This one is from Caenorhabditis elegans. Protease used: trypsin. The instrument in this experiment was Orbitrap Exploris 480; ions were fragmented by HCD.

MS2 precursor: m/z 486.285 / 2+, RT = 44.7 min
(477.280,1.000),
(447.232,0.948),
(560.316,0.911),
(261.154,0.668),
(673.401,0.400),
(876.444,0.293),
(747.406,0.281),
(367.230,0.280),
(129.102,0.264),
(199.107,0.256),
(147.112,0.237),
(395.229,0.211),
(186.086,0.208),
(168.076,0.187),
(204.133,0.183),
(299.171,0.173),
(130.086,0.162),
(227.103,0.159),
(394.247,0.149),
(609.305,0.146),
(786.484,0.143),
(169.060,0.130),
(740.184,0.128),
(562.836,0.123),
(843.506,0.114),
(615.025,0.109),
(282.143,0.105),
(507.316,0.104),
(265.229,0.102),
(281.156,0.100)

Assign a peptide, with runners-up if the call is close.
- QGIILWGGK (99%)

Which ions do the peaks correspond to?
m/z 477.280: p-H2O++
m/z 447.232: y_4
m/z 560.316: y_5
m/z 261.154: y_3
m/z 673.401: y_6
m/z 129.102: y_1-H2O
m/z 147.112: y_1
m/z 395.229: b_4-NH3
m/z 186.086: b_2
m/z 168.076: b_2-H2O
m/z 204.133: y_2
m/z 299.171: b_3
m/z 130.086: y_1-NH3
m/z 394.247: b_4-H2O
m/z 786.484: y_7
m/z 169.060: b_2-NH3
m/z 843.506: y_8
m/z 282.143: b_3-NH3

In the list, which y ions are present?
y1, y2, y3, y4, y5, y6, y7 and y8.